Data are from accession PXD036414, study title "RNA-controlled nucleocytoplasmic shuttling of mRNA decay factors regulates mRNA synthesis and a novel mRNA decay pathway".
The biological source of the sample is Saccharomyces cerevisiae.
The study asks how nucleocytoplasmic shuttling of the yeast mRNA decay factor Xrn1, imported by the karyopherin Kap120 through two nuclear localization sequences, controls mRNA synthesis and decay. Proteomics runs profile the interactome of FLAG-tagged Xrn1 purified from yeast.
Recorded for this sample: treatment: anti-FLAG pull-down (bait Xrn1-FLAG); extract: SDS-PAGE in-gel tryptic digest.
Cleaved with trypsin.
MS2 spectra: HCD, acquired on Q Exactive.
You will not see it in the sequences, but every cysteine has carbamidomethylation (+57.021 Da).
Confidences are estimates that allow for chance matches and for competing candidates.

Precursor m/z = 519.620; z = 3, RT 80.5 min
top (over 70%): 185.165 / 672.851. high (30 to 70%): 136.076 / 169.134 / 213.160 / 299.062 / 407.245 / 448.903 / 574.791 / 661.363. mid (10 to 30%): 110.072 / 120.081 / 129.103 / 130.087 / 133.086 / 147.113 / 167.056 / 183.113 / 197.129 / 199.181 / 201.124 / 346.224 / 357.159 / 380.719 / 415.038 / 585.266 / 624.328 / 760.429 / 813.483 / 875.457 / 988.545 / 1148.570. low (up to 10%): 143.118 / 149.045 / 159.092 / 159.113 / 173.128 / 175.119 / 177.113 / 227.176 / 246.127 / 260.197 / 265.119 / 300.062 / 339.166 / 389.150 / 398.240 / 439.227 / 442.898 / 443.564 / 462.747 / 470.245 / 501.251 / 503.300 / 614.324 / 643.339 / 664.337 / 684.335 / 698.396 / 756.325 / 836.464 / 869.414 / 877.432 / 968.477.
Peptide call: VLPVCLDVGTNNKK (prob. 99%)
Modifications: only the fixed ones; Calculated monoisotopic mass: 1555.8392 Da; Matched intensity: 58%; Bond coverage: 9 of 13; From protein: NAD-dependent malic enzyme, mitochondrial (MAE1, P36013); Protein positions: 274-287; Organism: Saccharomyces cerevisiae; Order not shown by the fragments: V1-L2, G9-T10, N11-K13
Interpreted peaks: 185.17 a2; 672.85 y12 2+; 169.13 internal PV-CO; 448.90 y12 3+; 574.79 y10 2+; 661.36 y6; 213.16 b2; 197.13 internal PV; 129.10 y1-H2O; 1148.57 y10; 357.16 internal PVC; 875.46 y8; 147.11 y1; 624.33 y11 2+; 130.09 y1-NH3; 380.72 y7 2+; 760.43 y7; 988.55 y9; 503.30 y4; 470.25 internal LPVC; 664.34 y12-NH3 2+; 389.15 internal CLD; 684.34 internal PVCLDV